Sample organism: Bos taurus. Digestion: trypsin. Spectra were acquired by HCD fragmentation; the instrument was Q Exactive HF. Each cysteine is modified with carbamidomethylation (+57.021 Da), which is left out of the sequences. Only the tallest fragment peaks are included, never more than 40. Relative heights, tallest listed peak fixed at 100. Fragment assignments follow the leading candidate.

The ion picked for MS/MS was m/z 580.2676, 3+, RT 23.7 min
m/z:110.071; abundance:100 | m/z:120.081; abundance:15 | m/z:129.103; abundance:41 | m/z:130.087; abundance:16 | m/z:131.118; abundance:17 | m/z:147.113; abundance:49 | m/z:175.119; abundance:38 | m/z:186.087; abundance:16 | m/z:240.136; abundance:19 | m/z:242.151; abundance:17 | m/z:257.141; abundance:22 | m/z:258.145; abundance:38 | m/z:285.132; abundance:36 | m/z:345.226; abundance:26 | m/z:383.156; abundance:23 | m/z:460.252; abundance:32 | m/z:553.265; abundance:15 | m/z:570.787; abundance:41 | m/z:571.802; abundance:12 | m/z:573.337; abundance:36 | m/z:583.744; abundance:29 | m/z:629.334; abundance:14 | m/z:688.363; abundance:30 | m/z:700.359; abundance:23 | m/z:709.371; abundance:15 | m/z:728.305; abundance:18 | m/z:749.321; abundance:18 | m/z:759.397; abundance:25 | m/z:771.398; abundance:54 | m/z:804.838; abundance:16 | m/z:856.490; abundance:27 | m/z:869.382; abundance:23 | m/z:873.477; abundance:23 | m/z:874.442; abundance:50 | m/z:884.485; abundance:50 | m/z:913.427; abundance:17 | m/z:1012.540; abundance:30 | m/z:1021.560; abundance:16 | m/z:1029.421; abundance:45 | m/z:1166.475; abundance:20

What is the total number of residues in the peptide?
14 amino acid residues.

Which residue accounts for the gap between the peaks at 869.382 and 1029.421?
The separation is 160.039, consistent with cysteine (C) with carbamidomethylation at residue mass 160.031.

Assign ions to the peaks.
immonium H (110.071); y1 (175.119); internal GVT-H2O (240.136); b2 (242.151); internal GVT (258.145); y4 (553.265); y9^2 (583.744); y6 (709.371); y12^2 (749.321); y13-NH3^2 (804.838); y7 (869.382); y8 (1029.421); y9 (1166.475)

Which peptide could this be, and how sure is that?
* IQSMLHCCGVTNYR [confident]

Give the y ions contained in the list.
y1, y4, y6, y7, y8, y9 and y12.

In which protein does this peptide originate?
Tetraspanin-6 (TSPAN6, Q32KU6), residues 147 to 160.

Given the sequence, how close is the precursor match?
The m/z should be 580.2656 in theory, so the error is +3.5 ppm.

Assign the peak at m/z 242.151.
The peak at m/z 242.151 is the ion b2, which here means the first 2 residues (IQ), charge 1+.